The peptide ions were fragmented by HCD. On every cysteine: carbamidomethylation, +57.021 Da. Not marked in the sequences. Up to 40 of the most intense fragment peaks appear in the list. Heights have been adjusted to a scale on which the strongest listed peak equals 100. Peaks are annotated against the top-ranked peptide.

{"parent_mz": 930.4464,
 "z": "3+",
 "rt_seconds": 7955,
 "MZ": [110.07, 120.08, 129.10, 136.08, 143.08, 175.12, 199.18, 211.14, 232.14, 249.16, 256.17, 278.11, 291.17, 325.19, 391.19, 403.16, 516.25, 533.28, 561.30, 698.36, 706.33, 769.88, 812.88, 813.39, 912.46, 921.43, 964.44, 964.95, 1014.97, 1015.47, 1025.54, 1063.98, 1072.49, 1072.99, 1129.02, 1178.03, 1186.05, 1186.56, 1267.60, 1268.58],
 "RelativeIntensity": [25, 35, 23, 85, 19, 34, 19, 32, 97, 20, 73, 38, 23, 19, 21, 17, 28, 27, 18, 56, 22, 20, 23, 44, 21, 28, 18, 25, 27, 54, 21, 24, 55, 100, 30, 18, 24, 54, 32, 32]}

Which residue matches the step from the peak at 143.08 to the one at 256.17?
The gap is 113.09, which matches leucine or isoleucine (L/I), residue mass 113.08.

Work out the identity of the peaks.
175.12: y1; 232.14: y2; 561.30: y5; 698.36: y6; 813.39: y7; 912.46: y8; 1025.54: y9; 812.88: y14++; 964.44: y17++; 1014.97: y18++; 1072.49: y19++; 1129.02: y20++; 1186.05: y21++; 143.08: b2; 256.17: b3; 533.28: b5; 1063.98: y19-NH3++; 516.25: b5-NH3; 278.11: internal YN; 110.07: imm(H); 136.08: imm(Y); 964.95: y17++ 13C; 1015.47: y18++ 13C; 1072.99: y19++ 13C; 1186.56: y21++ 13C

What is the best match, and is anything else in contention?
AAIYNIDTSSESPDHYLVDHTLDGR, confident, 99%

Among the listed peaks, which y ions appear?
y1, y2, y5, y6, y7, y8, y9, y14, y17, y18, y19, y20 and y21.

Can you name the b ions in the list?
b2, b3 and b5.

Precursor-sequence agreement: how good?
The error is +8.4 ppm, given a calculated m/z of 930.4386.

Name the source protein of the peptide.
Fatty acid synthase (FASN, P49327), residues 859 to 883.